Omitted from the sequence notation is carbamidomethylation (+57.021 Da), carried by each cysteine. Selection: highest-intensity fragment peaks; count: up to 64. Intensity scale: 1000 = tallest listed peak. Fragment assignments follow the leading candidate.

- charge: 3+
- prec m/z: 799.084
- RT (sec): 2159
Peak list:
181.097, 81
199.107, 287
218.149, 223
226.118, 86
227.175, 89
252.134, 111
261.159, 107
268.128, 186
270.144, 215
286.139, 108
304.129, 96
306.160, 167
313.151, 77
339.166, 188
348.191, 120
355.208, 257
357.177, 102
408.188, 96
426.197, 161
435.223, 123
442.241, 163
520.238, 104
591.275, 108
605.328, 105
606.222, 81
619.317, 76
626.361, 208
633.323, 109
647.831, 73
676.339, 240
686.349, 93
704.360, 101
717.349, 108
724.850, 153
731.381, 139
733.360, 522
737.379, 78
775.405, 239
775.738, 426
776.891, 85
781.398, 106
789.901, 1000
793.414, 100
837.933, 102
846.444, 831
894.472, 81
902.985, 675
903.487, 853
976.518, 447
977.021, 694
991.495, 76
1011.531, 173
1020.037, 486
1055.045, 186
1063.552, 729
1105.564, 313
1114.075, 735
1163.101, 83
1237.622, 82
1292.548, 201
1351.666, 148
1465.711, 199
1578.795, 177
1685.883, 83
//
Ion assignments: 181.097 -> internal PT-H2O; 199.107 -> internal PT; 218.149 -> y2; 227.175 -> internal LI; 252.134 -> b3-H2O; 261.159 -> internal FL; 268.128 -> internal PTS-H2O; 270.144 -> b3; 286.139 -> internal PTS; 339.166 -> b4-H2O; 348.191 -> internal SFL; 355.208 -> y3; 357.177 -> b4; 426.197 -> b5-H2O; 435.223 -> internal SSFL; 442.241 -> y4; 520.238 -> internal PTSSF; 591.275 -> b6; 619.317 -> y11 2+; 626.361 -> y6; 633.323 -> internal PTSSFL; 647.831 -> y12 2+; 676.339 -> y13 2+; 686.349 -> b7-H2O; 704.360 -> b7; 724.850 -> y14-NH3 2+; 733.360 -> y14 2+; 775.405 -> y22 3+; 775.738 -> y22 3+ isotope; 789.901 -> y15 2+; 793.414 -> precursor-NH3 3+; 837.933 -> y16-NH3 2+; 846.444 -> y16 2+; 894.472 -> y17-NH3 2+; 902.985 -> y17 2+; 903.487 -> y17 2+ isotope; 976.518 -> y18 2+; 977.021 -> y18 2+ isotope; 1011.531 -> y9; 1020.037 -> y19 2+; 1055.045 -> y20-NH3 2+; 1063.552 -> y20 2+; 1105.564 -> y21-NH3 2+; 1114.075 -> y21 2+; 1237.622 -> y11; 1351.666 -> y13; 1465.711 -> y14; 1578.795 -> y15
Top candidate: APTSSFLILNGGPENRDIASHAK (confident, 99%)
Mods: none
Intensity explained: 89%
Bond coverage: 17 of 22
Source protein: Cholesterol oxidase (CTHT_0027980, G0S7F7)
Measured neutral mass: 2394.230 Da

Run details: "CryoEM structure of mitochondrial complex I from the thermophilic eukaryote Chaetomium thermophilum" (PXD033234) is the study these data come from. The sample was prepared from Thermochaetoides thermophila. Experimental condition: material: purified mitochondrial complex I. The proteins had been digested by trypsin. Spectra were recorded on Orbitrap Fusion Lumos using HCD fragmentation.